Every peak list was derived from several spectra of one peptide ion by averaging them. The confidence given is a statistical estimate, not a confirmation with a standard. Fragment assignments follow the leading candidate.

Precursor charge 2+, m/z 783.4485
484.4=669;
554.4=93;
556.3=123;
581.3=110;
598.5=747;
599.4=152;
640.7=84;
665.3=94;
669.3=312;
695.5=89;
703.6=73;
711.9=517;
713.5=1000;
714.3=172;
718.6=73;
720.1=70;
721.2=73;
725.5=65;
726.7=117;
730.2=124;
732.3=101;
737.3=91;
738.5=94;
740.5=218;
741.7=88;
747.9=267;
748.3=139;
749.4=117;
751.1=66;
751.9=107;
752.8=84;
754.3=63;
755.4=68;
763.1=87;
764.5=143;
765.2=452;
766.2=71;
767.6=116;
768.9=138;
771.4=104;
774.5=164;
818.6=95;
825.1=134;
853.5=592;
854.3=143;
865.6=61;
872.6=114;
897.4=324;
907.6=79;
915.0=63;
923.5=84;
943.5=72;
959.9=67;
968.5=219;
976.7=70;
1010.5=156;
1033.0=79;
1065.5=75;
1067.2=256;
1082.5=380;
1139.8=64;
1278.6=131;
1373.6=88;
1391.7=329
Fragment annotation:
* 484.4 = y4
* 598.5 = y5
* 713.5 = y6
* 897.4 = y8
* 1010.5 = y9
* 556.3 = b5
* 669.3 = b6
* 853.5 = b8
* 968.5 = b9
* 1082.5 = b10
* 1278.6 = b12
* 1391.7 = b13
* 581.3 = y5-NH3
* 1065.5 = b10-NH3
* 774.5 = prec-H2O(2+)
* 599.4 = y5 iso1
Rank 1: LDVVELIADNPVIR
Posterior probability: 99%
Intensity explained: 49%
Backbone bonds with an ion: 7 of 13
Species: Schizosaccharomyces pombe
Order not shown by the fragments: L1-E5, I7-A8, P11-V12

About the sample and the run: Sampled organism(s): Schizosaccharomyces pombe. Ions fragmented via CID. Fragments were measured at unit resolution, so match them within 0.5 m/z.